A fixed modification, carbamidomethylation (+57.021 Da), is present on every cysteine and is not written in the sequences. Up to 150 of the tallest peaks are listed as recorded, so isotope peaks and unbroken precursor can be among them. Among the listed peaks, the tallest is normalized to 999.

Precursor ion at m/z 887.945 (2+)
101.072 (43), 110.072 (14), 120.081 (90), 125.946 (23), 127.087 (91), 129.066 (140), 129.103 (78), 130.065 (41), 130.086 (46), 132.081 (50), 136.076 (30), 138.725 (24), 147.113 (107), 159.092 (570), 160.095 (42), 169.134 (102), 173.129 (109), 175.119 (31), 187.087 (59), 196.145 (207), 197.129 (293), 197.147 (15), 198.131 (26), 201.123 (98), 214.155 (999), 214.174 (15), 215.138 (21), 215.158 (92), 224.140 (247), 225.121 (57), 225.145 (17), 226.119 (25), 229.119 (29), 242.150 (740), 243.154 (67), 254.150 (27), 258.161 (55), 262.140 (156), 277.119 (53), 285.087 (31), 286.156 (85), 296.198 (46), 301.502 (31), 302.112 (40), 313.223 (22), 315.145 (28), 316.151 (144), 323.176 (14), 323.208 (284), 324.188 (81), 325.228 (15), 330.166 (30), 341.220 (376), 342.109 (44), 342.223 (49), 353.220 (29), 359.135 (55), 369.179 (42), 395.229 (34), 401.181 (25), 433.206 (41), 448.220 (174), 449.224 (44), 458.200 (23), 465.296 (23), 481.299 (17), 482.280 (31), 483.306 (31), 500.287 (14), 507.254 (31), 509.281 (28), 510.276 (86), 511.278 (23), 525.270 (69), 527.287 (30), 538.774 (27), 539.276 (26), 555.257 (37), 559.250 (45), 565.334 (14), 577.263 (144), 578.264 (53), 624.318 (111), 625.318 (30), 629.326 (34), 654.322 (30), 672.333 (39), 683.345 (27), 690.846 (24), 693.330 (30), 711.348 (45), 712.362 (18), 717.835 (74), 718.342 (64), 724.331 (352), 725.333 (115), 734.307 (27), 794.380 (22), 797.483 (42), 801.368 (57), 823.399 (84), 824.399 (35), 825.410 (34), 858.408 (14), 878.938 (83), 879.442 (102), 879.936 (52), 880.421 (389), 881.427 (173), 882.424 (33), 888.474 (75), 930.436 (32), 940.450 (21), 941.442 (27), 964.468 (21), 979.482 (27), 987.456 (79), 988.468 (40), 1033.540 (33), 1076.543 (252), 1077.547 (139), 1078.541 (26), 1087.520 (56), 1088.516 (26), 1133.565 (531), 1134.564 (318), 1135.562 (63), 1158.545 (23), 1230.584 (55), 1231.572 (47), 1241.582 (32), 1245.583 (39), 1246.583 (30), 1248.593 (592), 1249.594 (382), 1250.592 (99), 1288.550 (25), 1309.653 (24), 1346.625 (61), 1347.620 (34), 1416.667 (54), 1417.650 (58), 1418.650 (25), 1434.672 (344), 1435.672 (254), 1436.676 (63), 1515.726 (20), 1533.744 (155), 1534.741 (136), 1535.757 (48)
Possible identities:
1) QIVWN[Deamidated]GPVGVFEWDK (confident, 99%)
Modifications: deamidation on N5 | Theoretical neutral mass: 1773.8726 Da | Bonds covered: 13 of 14 | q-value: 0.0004 | Residues whose order the peaks leave open: Q1-I2
Peak identities:
- a1, 101.072
- Imm-F, 120.081
- y1-18, 129.103
- y1-17, 130.086
- y1, 147.113
- Imm-W, 159.092
- Imm-W 13C, 160.095
- PV-28 internal, 169.134
- PV internal, 197.129
- PV internal 13C, 198.131
- a2, 214.155
- a2 13C, 215.158
- b2-18, 224.140
- b2-17, 225.121
- b2-18 13C, 225.145
- b2, 242.150
- b2 13C, 243.154
- GPV internal, 254.150
- VW-28 internal, 258.161
- y2, 262.140
- FE internal, 277.119
- VW internal, 286.156
- WN[Deamidated] internal, 302.112
- a3, 313.223
- b3-18, 323.208
- b3-17, 324.188
- b3, 341.220
- b3 13C, 342.223
- PVGV internal, 353.220
- WN[Deamidated]G internal, 359.135
- N[Deamidated]GPV internal, 369.179
- VWN[Deamidated] internal, 401.181
- GVFE internal, 433.206
- y3, 448.220
- y3 13C, 449.224
- VWN[Deamidated]G internal, 458.200
- PVGVF internal, 500.287
- b4-17, 510.276
- b4-17 13C, 511.278
- y9^2, 538.774
- y9^2 13C, 539.276
- y4-18, 559.250
- y4, 577.263
- y4 13C, 578.264
- b5-18, 624.318
- b5-18 13C, 625.318
- PVGVFE internal, 629.326
- y12^2, 717.835
- y12^2 13C, 718.342
- y5, 724.331
- y5 13C, 725.333
- y6, 823.399
- y6 13C, 824.399
- y6 13C2, 825.410
- p-18^2, 878.938
- p-18^2 13C, 879.442
- p-18^2 13C2, 879.936
- y7, 880.421
- y7 13C, 881.427
- y7 13C2, 882.424
- y8, 979.482
- b10-18, 1033.540
- y9, 1076.543
- y9 13C, 1077.547
- y9 13C2, 1078.541
- y10, 1133.565
- y10 13C, 1134.564
- y10 13C2, 1135.562
- y11-18, 1230.584
- y11-17, 1231.572
- y11, 1248.593
- y11 13C, 1249.594
- y11 13C2, 1250.592
- b12-18, 1309.653
- y12-18, 1416.667
- y12-17, 1417.650
- y12-17 13C, 1418.650
- y12, 1434.672
- y12 13C, 1435.672
- y12 13C2, 1436.676
- y13-18, 1515.726
- y13, 1533.744
- y13 13C, 1534.741
- y13 13C2, 1535.757

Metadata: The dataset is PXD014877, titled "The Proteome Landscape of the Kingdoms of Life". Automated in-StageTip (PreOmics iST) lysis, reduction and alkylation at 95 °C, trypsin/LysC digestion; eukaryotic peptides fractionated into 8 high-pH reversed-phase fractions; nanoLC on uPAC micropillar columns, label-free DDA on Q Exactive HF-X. Sample conditions: organism: Gallus gallus; fraction: high-pH fraction 7. The sample was digested using trypsin. Ions fragmented via HCD.